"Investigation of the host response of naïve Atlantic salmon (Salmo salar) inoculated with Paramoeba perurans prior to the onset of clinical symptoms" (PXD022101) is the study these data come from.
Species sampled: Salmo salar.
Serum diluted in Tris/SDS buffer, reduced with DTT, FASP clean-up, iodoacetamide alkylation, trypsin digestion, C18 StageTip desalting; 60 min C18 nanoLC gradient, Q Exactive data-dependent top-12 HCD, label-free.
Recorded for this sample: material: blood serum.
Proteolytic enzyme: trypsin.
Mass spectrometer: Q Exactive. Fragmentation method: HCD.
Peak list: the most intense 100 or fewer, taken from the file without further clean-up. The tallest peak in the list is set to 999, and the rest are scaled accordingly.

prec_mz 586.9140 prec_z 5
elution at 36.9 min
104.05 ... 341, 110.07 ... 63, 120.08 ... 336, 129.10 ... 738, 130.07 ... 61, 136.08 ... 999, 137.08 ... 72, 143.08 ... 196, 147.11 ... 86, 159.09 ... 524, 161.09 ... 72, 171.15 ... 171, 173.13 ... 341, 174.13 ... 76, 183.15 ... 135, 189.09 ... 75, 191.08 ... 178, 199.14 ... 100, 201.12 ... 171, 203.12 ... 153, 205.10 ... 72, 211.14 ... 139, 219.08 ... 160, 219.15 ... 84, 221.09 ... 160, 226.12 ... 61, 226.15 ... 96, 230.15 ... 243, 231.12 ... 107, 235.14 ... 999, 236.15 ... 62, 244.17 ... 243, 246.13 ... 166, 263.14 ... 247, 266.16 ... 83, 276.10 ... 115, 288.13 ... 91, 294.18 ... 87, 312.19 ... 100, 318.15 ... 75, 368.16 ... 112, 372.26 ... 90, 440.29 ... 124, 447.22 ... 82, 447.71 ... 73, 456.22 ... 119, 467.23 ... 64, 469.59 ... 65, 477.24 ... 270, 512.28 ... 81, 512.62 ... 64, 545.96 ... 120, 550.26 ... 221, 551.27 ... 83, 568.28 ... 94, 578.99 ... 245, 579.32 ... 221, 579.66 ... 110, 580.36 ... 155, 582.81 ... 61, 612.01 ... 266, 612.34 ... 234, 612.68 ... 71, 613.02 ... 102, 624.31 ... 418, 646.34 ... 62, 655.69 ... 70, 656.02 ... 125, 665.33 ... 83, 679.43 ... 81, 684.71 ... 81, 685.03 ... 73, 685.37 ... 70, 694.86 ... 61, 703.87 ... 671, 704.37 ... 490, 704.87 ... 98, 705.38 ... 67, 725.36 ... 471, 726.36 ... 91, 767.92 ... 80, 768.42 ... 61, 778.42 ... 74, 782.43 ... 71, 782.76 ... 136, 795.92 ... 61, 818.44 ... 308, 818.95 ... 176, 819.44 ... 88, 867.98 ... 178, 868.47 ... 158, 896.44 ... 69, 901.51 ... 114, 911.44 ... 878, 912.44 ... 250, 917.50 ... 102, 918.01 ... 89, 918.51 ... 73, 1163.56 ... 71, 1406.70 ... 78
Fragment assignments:
- y1 +K, 147.11
- y2 +P, 244.17
- y3 +K, 372.26
- y5 +AH, 580.36
- y6 +V, 679.43
- y13++, 703.87
- y13+++, 469.59
- y14++ +K, 767.92
- y14+++, 512.28
- y15++ +T, 818.44
- y15+++, 545.96
- y16++ +V, 867.98
- y16+++, 578.99
- y17++ +V, 917.50
- y17+++, 612.01
- y18+++ +M, 655.69
- y19+++ +S, 684.71
- b2 +YG, 221.09
- b3 +F, 368.16
- b4 +V, 467.23
- b5 +T, 568.28
- b6 +P, 665.33
- b7 +L, 778.42
- y1-H2O, 129.10
- y2-H2O, 226.15
- y11-NH3++, 582.81
- y12-H2O++, 646.34
- y13-H2O++, 694.86
- b5-H2O, 550.26
- internal-TPL-H2O, 294.18
- internal-TPL, 312.19
- internal-SMV, 318.15
- imm(M), 104.05
- imm(H), 110.07
- imm(F), 120.08
- imm(Y), 136.08
- imm(Y) M+1, 137.08
- y14+++ M+1, 512.62
- b5-H2O M+1, 551.27
- y16+++ M+1, 579.32
- y16+++ M+2, 579.66
- y17+++ M+1, 612.34
- y17+++ M+2, 612.68
- y17+++ M+3, 613.02
- y18+++ M+1, 656.02
- y13++ M+1, 704.37
- y13++ M+2, 704.87
- y13++ M+3, 705.38
- y14++ M+1, 768.42
- y15++ M+1, 818.95
- y16++ M+1, 868.47
- y17++ M+1, 918.01
- y17++ M+2, 918.51
Suggested sequence: YGFVTPLTSMVVTKPQGETSQVAHKPK
How sure: 99%
Chemical formula: C132H212N34O39S | Error: -1.2 ppm | Cleavages seen: 18 of 26 | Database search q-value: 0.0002 | Protein match: Inter-alpha-trypsin inhibitor heavy chain H3 isoform X1 (LOC106583443, A0A1S3P657) | Protein positions: 566-592 | Organism: Salmo salar | Residues the ladder does not order: Y1-G2, P15-Q21, A23-H24